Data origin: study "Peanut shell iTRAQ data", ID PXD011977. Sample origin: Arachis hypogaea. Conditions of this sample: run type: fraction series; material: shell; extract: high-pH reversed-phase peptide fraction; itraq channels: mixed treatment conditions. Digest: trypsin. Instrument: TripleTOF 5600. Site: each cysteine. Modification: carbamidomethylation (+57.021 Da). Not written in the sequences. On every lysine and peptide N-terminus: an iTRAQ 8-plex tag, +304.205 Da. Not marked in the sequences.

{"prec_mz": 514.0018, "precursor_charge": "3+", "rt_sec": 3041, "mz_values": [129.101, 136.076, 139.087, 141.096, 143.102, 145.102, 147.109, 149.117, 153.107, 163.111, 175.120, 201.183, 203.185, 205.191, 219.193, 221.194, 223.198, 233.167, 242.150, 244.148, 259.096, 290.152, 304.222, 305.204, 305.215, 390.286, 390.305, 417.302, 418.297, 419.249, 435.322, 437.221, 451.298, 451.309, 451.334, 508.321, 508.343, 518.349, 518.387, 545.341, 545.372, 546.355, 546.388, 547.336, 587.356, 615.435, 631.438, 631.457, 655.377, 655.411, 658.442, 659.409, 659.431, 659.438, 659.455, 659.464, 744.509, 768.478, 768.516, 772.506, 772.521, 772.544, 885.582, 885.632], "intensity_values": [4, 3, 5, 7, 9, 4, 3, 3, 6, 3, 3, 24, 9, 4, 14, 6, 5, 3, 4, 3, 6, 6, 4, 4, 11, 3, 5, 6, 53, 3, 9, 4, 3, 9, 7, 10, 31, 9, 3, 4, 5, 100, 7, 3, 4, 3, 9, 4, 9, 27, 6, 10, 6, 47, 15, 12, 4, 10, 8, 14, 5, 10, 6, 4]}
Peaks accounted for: 242.150 is internal-QL, 305.215 is tag ion, 390.305 is a1, 418.297 is b1, 451.309 is y1, 508.321 is p-NH3+++, 508.343 is y2, 518.349 is a2, 546.355 is b2, 631.438 is a3, 655.411 is y3, 659.438 is b3, 768.478 is y4, 772.521 is b4, 885.632 is b5
Call: LQLILFGK (likely, 70%); LQLLLFGK (unlikely, 30%)